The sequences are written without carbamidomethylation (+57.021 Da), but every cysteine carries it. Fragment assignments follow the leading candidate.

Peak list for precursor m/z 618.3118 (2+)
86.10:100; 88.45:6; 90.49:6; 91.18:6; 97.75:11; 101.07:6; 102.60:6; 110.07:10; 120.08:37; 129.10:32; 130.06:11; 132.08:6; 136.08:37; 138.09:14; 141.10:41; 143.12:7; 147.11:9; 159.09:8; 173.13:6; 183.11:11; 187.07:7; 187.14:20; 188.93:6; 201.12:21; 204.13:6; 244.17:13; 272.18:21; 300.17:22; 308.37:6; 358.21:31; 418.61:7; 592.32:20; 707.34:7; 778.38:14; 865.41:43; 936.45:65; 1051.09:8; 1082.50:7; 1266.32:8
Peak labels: 592.32 is y5 | 707.34 is y6 | 778.38 is y7 | 865.41 is y8 | 936.45 is y9 | 300.17 is b2 | 272.18 is a2 | 187.07 is internal-AD | 86.10 is imm(L/I) | 120.08 is imm(F) | 159.09 is imm(W)
Putative IDs:
1. IWASADGNFVR [very high]
Modifications: none
Chemical formula: C56H82N16O16
Error: -0.3 ppm
Matched intensity: 49%
Backbone bonds with an ion: 5 of 10
Observed mass: 1234.609 Da

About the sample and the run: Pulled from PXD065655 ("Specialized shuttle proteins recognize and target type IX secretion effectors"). Sampled organism(s): Flavobacterium johnsoniae. Experimental condition: strain: CJ1827 (streptomycin-resistant derivative of ATCC 17061); material: cell lysate; medium: Casitone Yeast Extract (CYE); extract: anti-GFP co-immunoprecipitation after DSSO cross-linking. The proteins had been digested by trypsin. Acquisition instrument: Q Exactive Plus. The software merged each recognised isotope cluster into one peak at charge 1.